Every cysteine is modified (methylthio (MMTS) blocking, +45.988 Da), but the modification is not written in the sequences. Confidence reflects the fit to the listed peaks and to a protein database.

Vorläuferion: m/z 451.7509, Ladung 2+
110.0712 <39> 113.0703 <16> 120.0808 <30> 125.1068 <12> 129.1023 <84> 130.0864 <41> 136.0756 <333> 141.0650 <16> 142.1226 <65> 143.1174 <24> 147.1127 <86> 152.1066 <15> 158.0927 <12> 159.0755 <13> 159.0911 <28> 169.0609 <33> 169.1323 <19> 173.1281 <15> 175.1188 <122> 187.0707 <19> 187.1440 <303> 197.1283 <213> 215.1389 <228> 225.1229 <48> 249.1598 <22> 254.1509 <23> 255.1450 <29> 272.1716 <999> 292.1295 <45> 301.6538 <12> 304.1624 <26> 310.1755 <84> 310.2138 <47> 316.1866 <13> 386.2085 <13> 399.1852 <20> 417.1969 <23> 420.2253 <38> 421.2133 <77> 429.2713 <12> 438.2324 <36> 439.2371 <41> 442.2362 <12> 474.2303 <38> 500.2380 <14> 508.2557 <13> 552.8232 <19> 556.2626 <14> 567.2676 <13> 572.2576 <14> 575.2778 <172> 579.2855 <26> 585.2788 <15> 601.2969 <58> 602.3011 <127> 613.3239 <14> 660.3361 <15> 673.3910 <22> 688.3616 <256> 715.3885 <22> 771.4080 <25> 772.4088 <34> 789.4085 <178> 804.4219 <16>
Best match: ITLTSDPR
Reliability: 99%
Next best: none close
Modified residues: none; Monoisotopic mass: 901.4869 Da; Matched intensity: 59%; Backbone bonds with an ion: 6 of 7; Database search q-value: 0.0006; Organism: Rattus norvegicus; Neutral mass: 901.487 Da
Peak identities:
175.1188,y1
272.1716,y2
474.2303,y4
575.2778,y5
688.3616,y6
789.4085,y7
215.1389,b2
429.2713,b4
158.0927,y1-NH3
255.1450,y2-NH3
197.1283,b2-H2O
310.2138,b3-H2O
613.3239,b6-H2O
187.1440,a2
316.1866,int. TLT
417.1969,int. LTSD

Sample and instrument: Sampled organism(s): Rattus norvegicus. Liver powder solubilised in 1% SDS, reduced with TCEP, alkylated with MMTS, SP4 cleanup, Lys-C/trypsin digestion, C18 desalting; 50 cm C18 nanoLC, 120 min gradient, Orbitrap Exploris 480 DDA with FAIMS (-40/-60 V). Digestion: trypsin. Acquisition details: instrument Orbitrap Exploris 480, fragmentation HCD.